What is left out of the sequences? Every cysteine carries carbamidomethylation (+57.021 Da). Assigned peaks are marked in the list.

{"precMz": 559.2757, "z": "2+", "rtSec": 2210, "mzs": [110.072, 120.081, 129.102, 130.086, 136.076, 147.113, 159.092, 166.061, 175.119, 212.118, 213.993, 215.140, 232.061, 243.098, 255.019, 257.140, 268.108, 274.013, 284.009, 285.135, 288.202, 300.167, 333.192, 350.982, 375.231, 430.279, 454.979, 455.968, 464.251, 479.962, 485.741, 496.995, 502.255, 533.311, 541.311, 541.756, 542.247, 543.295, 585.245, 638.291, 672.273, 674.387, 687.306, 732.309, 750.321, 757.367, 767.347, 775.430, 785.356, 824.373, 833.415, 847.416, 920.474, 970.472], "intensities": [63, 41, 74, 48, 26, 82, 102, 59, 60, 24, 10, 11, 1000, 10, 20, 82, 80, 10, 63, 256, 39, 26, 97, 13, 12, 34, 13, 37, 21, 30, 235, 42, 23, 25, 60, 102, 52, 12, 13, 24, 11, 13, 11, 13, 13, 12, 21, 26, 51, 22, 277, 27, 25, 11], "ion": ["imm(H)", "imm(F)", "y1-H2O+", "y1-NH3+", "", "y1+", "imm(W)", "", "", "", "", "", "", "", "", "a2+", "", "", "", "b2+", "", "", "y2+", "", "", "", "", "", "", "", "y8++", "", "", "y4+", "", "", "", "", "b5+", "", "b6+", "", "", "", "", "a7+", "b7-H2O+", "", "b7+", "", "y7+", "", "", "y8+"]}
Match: FHGNESLWK
Estimated confidence: 99%
Other possibilities: none
Mods: none
Molecular formula: C52H72N14O14
Monoisotopic mass: 1116.5352 Da
Precursor error: +1.4 ppm
Share of listed intensity explained: 42%
Bonds covered: 6 of 8
Protein: Dehydrogenase/reductase SDR family member 2, mitochondrial (DHRS2, Q13268)
Protein positions: 226-234
Measured neutral mass: 1116.537 Da
Order not fixed by the main ion series: G3-E5

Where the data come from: The specimen is from Homo sapiens. Frag. method: HCD.